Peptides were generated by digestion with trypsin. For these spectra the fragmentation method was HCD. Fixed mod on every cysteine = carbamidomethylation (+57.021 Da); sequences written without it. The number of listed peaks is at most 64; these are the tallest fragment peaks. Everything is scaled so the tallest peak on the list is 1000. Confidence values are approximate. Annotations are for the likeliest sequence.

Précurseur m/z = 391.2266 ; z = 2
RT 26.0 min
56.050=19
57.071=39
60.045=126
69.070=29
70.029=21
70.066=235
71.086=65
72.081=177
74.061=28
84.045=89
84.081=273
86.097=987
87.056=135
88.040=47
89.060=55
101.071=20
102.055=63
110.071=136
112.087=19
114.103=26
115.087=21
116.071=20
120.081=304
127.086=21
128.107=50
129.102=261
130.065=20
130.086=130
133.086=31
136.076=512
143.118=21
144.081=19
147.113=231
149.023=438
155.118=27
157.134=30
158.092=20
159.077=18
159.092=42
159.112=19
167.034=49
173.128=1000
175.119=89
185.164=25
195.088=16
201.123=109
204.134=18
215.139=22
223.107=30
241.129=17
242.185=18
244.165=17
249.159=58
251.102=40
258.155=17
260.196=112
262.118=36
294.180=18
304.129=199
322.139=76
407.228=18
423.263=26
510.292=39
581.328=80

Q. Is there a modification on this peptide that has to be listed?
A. No.

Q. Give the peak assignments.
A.
- 147.113: y1 +K
- 260.196: y2 +I
- 423.263: y3 +Y
- 510.292: y4 +S
- 581.328: y5 +A
- 201.123: b2 +SL
- 129.102: y1-H2O
- 130.086: y1-NH3
- 242.185: y2-H2O
- 60.045: a1
- 173.128: a2
- 244.165: a3
- 159.077: int(AS)
- 223.107: int(SY-CO)
- 251.102: int(SY)
- 304.129: int(ASY-H2O)
- 322.139: int(ASY)
- 84.081: K-NH3 immonium
- 86.097: L/I immonium
- 136.076: Y immonium

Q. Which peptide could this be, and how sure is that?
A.
1. SLASYIK, 0.98

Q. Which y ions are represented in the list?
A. y1, y2, y3, y4 and y5.

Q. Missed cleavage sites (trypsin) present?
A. Zero.

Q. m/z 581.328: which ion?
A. The annotation at m/z 581.328 is y5, which stands for the last 5 residues (ASYIK), charge 1+.